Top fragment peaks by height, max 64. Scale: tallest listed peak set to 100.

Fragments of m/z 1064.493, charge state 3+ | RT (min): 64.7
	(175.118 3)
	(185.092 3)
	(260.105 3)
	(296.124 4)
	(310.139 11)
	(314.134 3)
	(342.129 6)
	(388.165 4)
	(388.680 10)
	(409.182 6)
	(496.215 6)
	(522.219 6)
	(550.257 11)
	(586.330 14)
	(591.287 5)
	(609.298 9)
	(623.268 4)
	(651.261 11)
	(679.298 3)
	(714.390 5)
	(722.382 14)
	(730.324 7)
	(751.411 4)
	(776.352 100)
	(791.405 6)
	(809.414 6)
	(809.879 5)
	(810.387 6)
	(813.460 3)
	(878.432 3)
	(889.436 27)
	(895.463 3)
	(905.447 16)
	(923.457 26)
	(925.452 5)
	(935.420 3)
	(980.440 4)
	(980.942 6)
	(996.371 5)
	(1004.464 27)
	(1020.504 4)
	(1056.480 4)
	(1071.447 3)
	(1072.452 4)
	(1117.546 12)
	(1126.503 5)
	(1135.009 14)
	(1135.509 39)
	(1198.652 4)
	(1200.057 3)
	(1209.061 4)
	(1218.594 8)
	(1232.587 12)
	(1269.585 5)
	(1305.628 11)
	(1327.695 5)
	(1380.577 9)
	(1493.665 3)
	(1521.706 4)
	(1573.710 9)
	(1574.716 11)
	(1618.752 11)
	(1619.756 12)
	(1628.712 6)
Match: GDVHSLLSNPPDPDEPSESTLDIPEGGSSSR (99%)
PTMs: none | Chemical formula: C132H207N37O55 | Monoisotopic mass: 3190.4538 Da | Share of listed intensity explained: 74% | Bonds covered: 18 of 30 | Protein: Ankyrin repeat and IBR domain-containing protein 1 (ANKIB1, Q9P2G1) | Location: 778-808 | Protein's organism: Homo sapiens | Observed mass: 3190.457 Da | Residues whose order the peaks leave open: G1-H4, P11-D12, P13-E15, S17-E18, T20-L21, G26-S30
Marked peaks:
* 175.118 = y1
* 185.092 = PS internal
* 296.124 = EPS-H2O internal
* 310.139 = PPD internal
* 314.134 = EPS internal
* 342.129 = PDE internal
* 388.680 = y8++
* 409.182 = b4
* 496.215 = b5
* 522.219 = PPDPD internal
* 550.257 = y6
* 591.287 = b6-H2O
* 609.298 = b6
* 651.261 = PPDPDE internal
* 679.298 = y7
* 722.382 = b7
* 776.352 = y8
* 791.405 = b8-H2O
* 809.414 = b8
* 809.879 = y16++
* 810.387 = y16++ isotope
* 889.436 = y9
* 895.463 = a9
* 905.447 = b9-H2O
* 923.457 = b9
* 980.440 = y19++
* 980.942 = y19++ isotope
* 1004.464 = y10
* 1020.504 = b10
* 1126.503 = y22-NH3++
* 1135.009 = y22++
* 1200.057 = b23-NH3++
* 1218.594 = y12
* 1232.587 = b12
* 1305.628 = y13
* 1521.706 = y15
* 1573.710 = b15
* 1574.716 = b15 isotope
* 1618.752 = y16
* 1619.756 = y16 isotope

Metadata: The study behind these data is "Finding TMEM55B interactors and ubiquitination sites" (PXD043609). Species sampled: Homo sapiens. Digested with trypsin. The mass spectrometer used was Orbitrap Fusion Lumos, with HCD as the fragmentation method.